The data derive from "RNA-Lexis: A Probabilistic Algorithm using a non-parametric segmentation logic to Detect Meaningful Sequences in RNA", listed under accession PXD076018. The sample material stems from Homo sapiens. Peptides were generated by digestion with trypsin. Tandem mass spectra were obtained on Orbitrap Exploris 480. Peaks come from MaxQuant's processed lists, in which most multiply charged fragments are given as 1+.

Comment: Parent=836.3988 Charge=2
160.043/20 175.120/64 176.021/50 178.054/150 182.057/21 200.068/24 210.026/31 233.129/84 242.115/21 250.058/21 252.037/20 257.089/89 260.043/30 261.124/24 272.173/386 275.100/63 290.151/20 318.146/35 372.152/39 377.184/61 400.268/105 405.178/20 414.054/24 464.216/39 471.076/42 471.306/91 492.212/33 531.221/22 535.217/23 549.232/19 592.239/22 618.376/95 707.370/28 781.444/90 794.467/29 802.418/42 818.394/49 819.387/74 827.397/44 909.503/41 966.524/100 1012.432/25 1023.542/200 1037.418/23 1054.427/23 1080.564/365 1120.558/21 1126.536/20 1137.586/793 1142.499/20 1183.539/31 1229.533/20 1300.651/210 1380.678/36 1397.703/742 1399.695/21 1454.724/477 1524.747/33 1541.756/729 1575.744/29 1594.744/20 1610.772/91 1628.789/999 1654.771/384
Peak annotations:
  175.120 y1
  200.068 b2-18
  233.129 internal PY-28
  242.115 internal SGP
  257.089 b3-18
  261.124 internal PY
  272.173 y2
  275.100 b3
  318.146 internal GPY
  372.152 b4
  400.268 y3
  405.178 internal SGPY
  471.306 y4
  535.217 b5
  592.239 b6
  618.376 y5
  781.444 y6
  827.397 precursor-18^2
  909.503 y7
  966.524 y8
  1023.542 y9
  1054.427 b11
  1080.564 y10
  1120.558 y11-17
  1137.586 y11
  1300.651 y12
  1380.678 y13-17
  1397.703 y13
  1454.724 y14
  1541.756 y15
Best hit: (carb)-SSGPYGGGGQYFAKPR (85%) or something unlisted (15%)
Chemical formula: C74H106N22O23; Error: +1.8 ppm; Intensity explained: 67%; Bonds covered: 15 of 15; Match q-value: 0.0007; From protein: Heterogeneous nuclear ribonucleoprotein A1 (HNRNPA1, P09651); Location: 337-352; Observed mass: 1670.783 Da; Stretches of unproven order: none